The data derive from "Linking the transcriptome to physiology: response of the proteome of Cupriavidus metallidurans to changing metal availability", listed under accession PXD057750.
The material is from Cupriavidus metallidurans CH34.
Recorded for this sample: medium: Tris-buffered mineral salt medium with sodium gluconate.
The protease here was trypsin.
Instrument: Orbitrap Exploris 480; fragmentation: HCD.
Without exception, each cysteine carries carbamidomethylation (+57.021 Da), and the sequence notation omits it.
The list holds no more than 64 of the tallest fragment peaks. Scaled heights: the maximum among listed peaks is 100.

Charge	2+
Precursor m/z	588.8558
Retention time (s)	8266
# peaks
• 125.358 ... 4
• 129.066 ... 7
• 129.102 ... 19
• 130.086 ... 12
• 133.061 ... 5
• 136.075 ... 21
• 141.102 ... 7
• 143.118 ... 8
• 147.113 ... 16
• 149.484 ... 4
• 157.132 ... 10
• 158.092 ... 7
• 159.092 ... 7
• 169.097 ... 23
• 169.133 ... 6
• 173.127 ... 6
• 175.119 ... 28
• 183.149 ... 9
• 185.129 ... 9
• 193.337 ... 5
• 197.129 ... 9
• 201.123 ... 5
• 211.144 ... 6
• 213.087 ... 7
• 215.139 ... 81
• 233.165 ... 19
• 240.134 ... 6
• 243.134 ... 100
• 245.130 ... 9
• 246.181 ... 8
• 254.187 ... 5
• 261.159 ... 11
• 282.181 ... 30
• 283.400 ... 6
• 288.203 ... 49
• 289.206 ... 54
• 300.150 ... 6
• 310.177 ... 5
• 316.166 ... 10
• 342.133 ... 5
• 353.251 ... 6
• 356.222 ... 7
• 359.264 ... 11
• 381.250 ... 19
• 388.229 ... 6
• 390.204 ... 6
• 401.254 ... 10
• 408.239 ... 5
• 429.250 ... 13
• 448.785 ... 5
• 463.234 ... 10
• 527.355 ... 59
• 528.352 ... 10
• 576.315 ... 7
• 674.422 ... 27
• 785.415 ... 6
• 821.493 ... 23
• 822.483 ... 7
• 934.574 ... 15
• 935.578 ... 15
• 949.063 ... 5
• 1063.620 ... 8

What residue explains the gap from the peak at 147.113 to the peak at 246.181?
The gap is 99.068, which matches valine (V), residue mass 99.068.

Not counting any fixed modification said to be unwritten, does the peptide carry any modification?
No, nothing to report.

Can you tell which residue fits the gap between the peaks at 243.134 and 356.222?
The observed gap, 113.088, agrees with the residue mass of leucine or isoleucine (L/I), 113.084.

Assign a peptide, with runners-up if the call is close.
1. IELFFPAIVK (secure, 99%)

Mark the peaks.
129.102: y1-H2O+ | 130.086: y1-NH3+ | 147.113: y1+ | 215.139: a2+ | 243.134: b2+ | 246.181: y2+ | 282.181: internal PAI | 316.166: internal FPA | 356.222: b3+ | 359.264: y3+ | 381.250: internal PAIV | 390.204: internal ELF | 429.250: internal FPAI | 463.234: internal FFPA | 527.355: y5+ | 674.422: y6+ | 821.493: y7+ | 934.574: y8+ | 935.578: y8+ 13C | 1063.620: y9+

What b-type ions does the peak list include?
b2 and b3.

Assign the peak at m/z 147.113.
m/z 147.113 is due to y1+, that is, the last residue (K), charge 1+.